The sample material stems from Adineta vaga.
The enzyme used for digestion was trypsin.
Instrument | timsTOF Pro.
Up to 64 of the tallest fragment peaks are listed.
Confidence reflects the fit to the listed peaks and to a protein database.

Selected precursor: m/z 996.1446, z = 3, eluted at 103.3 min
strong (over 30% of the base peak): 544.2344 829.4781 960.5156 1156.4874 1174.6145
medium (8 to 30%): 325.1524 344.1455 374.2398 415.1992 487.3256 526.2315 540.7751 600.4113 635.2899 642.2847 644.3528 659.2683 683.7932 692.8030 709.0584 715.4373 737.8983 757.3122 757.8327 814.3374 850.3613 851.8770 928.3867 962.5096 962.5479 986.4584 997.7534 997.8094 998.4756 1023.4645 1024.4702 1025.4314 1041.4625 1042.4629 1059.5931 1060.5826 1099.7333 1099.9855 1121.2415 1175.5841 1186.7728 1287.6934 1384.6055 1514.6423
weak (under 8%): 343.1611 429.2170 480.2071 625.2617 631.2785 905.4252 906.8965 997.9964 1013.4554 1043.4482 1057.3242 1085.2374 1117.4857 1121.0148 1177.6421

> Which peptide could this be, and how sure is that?
AVGDANNDGNIDLDEWLDVMNDIIGGLK
Conf.: firm

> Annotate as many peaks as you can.
325.1524 is b4-H2O, 343.1611 is b4, 344.1455 is internal DLD, 374.2398 is y4, 415.1992 is internal WLD, 429.2170 is internal EWL, 487.3256 is y5, 600.4113 is y6, 625.2617 is b7-NH3, 642.2847 is b7, 644.3528 is y12++, 715.4373 is y7, 757.3122 is b8, 814.3374 is b9, 829.4781 is y8, 928.3867 is b10, 960.5156 is y9, 1041.4625 is b11, 1042.4629 is b11 13C, 1059.5931 is y10, 1156.4874 is b12, 1174.6145 is y11, 1287.6934 is y12, 1384.6055 is b14